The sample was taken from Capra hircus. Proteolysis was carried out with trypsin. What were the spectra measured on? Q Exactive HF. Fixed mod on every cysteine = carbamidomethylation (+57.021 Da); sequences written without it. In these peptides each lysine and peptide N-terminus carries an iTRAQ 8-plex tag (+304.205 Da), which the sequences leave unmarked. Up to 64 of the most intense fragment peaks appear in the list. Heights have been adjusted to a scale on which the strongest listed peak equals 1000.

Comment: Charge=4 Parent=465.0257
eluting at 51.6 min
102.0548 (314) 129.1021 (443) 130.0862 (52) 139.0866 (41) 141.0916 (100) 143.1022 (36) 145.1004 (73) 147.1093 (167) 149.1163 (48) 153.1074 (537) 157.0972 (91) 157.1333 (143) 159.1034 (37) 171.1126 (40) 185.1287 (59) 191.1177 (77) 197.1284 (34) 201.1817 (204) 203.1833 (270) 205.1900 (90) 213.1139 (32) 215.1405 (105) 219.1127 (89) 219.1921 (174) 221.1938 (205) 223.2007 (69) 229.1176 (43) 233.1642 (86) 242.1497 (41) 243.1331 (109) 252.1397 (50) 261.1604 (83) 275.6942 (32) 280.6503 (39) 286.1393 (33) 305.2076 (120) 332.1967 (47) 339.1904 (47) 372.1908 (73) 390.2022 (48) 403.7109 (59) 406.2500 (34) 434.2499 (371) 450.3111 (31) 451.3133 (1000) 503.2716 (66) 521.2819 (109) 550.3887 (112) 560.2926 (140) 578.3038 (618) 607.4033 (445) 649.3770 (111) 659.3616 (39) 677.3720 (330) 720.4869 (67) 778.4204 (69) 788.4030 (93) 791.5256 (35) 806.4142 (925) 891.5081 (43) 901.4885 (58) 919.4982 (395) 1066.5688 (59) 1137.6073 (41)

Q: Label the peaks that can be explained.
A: y1 +K at 451.3133; y2 +V at 550.3887; y2^2+ at 275.6942; y3 +G at 607.4033; y4 +I at 720.4869; y5 +A at 791.5256; b1 +E at 434.2499; b2 +S at 521.2819; b3 +G at 578.3038; b4 +V at 677.3720; b5 +E at 806.4142; b6 +L at 919.4982; b7 +F at 1066.5688; b8 +A at 1137.6073; b2-H2O at 503.2716; b3-H2O at 560.2926; b4-H2O at 659.3616; b5-H2O at 788.4030; b6-H2O at 901.4885; a1 at 406.2500; a4 at 649.3770; a5 at 778.4204; a6 at 891.5081; GV-CO internal at 129.1021; GV internal at 157.0972; AI-CO internal at 157.1333; IG internal at 171.1126; AI internal at 185.1287; FA-CO internal at 191.1177; FA internal at 219.1127; VE internal at 229.1176; AIG internal at 242.1497; EL internal at 243.1331; GVE internal at 286.1393; LFA internal at 332.1967; ELF-H2O internal at 372.1908; ELF internal at 390.2022; imm. E at 102.0548; tag ion at 305.2076

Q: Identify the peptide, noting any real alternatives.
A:
1. ESGVELFAIGVK: 99%